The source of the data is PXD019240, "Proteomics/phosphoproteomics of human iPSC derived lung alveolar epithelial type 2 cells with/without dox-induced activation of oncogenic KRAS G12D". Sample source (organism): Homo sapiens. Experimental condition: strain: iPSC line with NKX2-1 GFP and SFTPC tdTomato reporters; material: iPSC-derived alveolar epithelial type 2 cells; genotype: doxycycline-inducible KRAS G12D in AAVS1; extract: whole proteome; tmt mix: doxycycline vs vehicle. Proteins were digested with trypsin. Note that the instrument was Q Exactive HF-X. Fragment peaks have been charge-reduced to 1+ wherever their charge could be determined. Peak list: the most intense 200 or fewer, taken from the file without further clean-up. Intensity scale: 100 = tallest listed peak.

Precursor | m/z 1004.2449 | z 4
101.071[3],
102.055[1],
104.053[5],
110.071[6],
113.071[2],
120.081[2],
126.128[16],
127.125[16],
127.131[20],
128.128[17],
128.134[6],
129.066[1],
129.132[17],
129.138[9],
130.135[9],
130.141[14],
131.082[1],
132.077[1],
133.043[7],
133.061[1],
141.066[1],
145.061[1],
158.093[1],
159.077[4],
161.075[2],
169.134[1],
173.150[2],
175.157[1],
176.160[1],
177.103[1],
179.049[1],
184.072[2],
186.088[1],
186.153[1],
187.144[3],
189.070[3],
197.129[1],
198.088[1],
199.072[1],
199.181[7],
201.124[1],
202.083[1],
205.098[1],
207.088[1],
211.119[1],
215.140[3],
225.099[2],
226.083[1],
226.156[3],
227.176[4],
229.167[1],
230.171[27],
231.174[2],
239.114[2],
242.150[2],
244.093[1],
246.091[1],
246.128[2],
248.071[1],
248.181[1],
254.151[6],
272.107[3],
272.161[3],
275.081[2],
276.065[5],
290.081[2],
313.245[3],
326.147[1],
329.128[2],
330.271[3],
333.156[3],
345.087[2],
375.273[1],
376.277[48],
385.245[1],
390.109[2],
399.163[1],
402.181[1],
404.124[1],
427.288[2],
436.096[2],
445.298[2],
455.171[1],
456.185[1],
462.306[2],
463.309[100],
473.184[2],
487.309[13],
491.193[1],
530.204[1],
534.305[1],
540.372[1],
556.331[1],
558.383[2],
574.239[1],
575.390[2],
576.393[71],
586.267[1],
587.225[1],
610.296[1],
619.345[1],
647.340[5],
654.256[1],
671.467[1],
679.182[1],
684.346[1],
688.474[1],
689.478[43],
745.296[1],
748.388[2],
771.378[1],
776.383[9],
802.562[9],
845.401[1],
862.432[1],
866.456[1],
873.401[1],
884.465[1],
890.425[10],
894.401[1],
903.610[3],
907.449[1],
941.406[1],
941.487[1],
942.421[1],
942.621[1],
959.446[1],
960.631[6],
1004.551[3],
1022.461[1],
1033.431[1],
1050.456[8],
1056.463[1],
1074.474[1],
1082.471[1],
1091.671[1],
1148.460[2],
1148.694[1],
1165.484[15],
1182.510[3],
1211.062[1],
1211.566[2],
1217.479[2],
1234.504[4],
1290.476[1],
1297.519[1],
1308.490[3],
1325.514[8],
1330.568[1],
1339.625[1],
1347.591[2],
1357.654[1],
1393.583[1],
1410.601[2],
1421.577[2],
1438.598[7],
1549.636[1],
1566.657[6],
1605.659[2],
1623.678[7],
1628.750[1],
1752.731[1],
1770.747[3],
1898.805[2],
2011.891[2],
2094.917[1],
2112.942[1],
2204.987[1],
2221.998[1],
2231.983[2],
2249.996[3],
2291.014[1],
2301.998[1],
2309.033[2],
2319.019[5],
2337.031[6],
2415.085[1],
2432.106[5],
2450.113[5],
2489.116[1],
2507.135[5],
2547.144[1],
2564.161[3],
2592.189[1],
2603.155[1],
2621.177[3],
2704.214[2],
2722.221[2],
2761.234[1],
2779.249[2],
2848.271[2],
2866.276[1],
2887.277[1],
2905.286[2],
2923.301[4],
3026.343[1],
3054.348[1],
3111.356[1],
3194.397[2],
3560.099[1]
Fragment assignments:
- y1, 376.277
- y2, 463.309
- y3, 576.393
- y4, 689.478
- y5, 802.562
- y6, 903.610
- y7, 960.631
- y8, 1091.671
- y9, 1148.694
- b2, 487.309
- b3, 647.340
- b4, 776.383
- b5, 890.425
- b6, 1050.456
- b7, 1165.484
- b8, 1325.514
- b9, 1438.598
- b10, 1566.657
- b11, 1623.678
- b12, 1770.747
- b13, 1898.805
- b14, 2011.891
- b15, 2112.942
- b16, 2249.996
- b17, 2337.031
- b18, 2450.113
- b19, 2507.135
- b20, 2564.161
- b21, 2621.177
- b22, 2722.221
- b23, 2779.249
- b24, 2866.276
- b25, 2923.301
- b26, 3054.348
- b27, 3111.356
- y2-H2O, 445.298
- y3-H2O, 558.383
- y4-H2O, 671.467
- y7-H2O, 942.621
- b5-NH3, 873.401
- b6-NH3, 1033.431
- b7-NH3, 1148.460
- b7-H2O(2+), 574.239
- b8-NH3, 1308.490
- b8-H2O(2+), 654.256
- b9-NH3, 1421.577
- b10-NH3, 1549.636
- b11-H2O, 1605.659
- b12-H2O, 1752.731
- b15-H2O, 2094.917
- b16-H2O, 2231.983
- b17-H2O, 2319.019
- b18-H2O, 2432.106
- b19-H2O, 2489.116
- b20-NH3, 2547.144
- b21-H2O, 2603.155
- b22-H2O, 2704.214
- b23-H2O, 2761.234
- b24-H2O, 2848.271
- b25-H2O, 2905.286
- b28-H2O, 3194.397
- a1, 330.271
- a3, 619.345
- a4, 748.388
- a5, 862.432
- a6, 1022.461
- a8, 1297.519
- a9, 1410.601
- a16, 2221.998
- a17, 2309.033
- a26, 3026.343
- GT-CO internal, 131.082
- GT-H2O internal, 141.066
- GS internal, 145.061
- QG-CO internal, 158.093
- GT internal, 159.077
- GM-CO internal, 161.075
- GF-CO internal, 177.103
- GSG-H2O internal, 184.072
- QG internal, 186.088
- LT-CO internal, 187.144
- GM internal, 189.070
- LT-H2O internal, 197.129
- LL-CO internal, 199.181
- SL internal, 201.124
- GSG internal, 202.083
- GF internal, 205.098
- HS-H2O internal, 207.088
- TH-CO internal, 211.119
- LT internal, 215.140
- HS internal, 225.099
- EN-H2O internal, 226.083
- LL internal, 227.176
- TH internal, 239.114
- LQ internal, 242.150
- EN internal, 244.093
- GMG internal, 246.091
- C[Carbamidomethyl]D-CO internal, 248.071
- GTL-H2O internal, 254.151
- GTL internal, 272.161
- NC[Carbamidomethyl] internal, 275.081
- C[Carbamidomethyl]D internal, 276.065
- EC[Carbamidomethyl] internal, 290.081
- THS internal, 326.147
- QGF internal, 333.156
- GTLL internal, 385.245
- NC[Carbamidomethyl]D internal, 390.109
- C[Carbamidomethyl]LQ internal, 402.181
- C[Carbamidomethyl]EN internal, 404.124
- C[Carbamidomethyl]DC[Carbamidomethyl] internal, 436.096
- Q immonium, 101.071
- E immonium, 102.055
- M immonium, 104.053
- H immonium, 110.071
- F immonium, 120.081
- C(cam) immonium, 133.043
- tag ion, 230.171
- reporter ion, 126.128
- reporter ion, 127.125
- reporter ion, 127.131
- reporter ion, 128.128
- reporter ion, 128.134
- reporter ion, 129.132
- reporter ion, 129.138
- reporter ion, 130.135
- reporter ion, 130.141
- tag ion 13C, 231.174
Call: K[TMT6plex]EC[Carbamidomethyl]ENC[Carbamidomethyl]DC[Carbamidomethyl]LQGFQLTHSLGGGTGSGMGTLLISK[TMT6plex]
Est. probability: 99%
Theoretical neutral mass: 4012.9521 Da | Intensity explained: 89% | Bonds covered: 31 of 32 | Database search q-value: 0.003 | Source protein: Tubulin beta-3 chain (TUBB3, Q13509) | Protein positions: 122-154 | Taxon: Homo sapiens | Precursor neutral mass: 4012.950 Da | Order taken from the database: K1-E2